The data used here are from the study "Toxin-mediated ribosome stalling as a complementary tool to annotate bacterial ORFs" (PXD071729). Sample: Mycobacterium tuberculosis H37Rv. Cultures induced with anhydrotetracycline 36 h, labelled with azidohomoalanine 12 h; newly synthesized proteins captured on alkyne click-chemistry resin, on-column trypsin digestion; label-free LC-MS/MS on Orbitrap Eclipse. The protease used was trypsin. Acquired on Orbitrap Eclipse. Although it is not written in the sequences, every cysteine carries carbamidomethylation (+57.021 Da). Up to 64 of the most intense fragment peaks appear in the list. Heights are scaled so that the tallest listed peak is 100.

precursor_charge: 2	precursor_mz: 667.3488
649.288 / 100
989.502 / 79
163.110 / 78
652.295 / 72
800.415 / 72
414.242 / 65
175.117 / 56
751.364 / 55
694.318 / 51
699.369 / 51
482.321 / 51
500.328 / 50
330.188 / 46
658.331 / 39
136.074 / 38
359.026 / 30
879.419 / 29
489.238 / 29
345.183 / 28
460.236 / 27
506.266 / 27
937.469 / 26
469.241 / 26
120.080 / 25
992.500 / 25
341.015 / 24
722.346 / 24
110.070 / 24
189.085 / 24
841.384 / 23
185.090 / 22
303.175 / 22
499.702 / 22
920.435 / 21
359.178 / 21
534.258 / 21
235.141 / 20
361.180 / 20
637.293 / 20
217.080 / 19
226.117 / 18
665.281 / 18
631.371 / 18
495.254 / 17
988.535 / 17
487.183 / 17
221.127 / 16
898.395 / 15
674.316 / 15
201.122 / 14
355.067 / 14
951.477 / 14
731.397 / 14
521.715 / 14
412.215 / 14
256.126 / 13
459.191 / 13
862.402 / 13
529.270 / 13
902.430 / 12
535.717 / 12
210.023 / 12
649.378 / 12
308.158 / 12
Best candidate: (pyro)-QTLAHTGIDAPAR
Est. probability: 99%
Chemical formula: C57H92N18O19; Calculated monoisotopic mass: 1332.6786 Da; Intensity explained: 29%; Protein: Uncharacterized protein Rv1276c (Rv1276c, P9WGF9); Species: Mycobacterium tuberculosis; Neutral mass: 1332.683 Da; Order not fixed by the main ion series: Q1-A4, G7-I8, A10-A12
Fragment matches: 175.117 = y1; 414.242 = y4; 529.270 = y5; 699.369 = y7; 800.415 = y8; 937.469 = y9; 469.241 = y9²⁺; 534.258 = b5; 920.435 = b9; 460.236 = y9-H2O²⁺; 308.158 = b3-H2O; 674.316 = b7-H2O; 902.430 = b9-H2O; 185.090 = a2; 506.266 = a5; 658.331 = p-H2O²⁺; 110.070 = imm H